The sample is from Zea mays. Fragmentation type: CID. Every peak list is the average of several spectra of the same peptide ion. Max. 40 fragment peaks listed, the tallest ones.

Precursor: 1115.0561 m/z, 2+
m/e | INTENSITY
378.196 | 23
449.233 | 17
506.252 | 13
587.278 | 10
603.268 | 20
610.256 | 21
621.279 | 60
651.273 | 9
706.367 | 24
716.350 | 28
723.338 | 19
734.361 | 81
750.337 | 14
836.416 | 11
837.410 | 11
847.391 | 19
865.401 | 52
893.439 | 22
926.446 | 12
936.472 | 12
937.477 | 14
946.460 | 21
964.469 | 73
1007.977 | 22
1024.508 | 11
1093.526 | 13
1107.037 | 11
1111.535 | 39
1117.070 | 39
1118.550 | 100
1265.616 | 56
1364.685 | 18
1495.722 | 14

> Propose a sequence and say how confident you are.
TLYAGDIMVFPQGLLHYQY 99%

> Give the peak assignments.
y9 (1118.550), b7 (734.361), b9 (964.469), b6 (621.279), y10 (1265.616), b8 (865.401), b10 (1111.535), b7-H2O (716.350), a7 (706.367), b3 (378.196), y17++ (1007.977), y7 (893.439), b9-H2O (946.460), y4 (610.256), b6-H2O (603.268), y5 (723.338), b8-H2O (847.391), y11 (1364.685), b4 (449.233), y12 (1495.722), a9 13C (937.477), b10-H2O (1093.526), b5 (506.252), a9 (936.472), y16++ (926.446), b18++ (1024.508), a8 (837.410), y6 (836.416)

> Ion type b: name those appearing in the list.
b3, b4, b5, b6, b7, b8, b9, b10 and b18.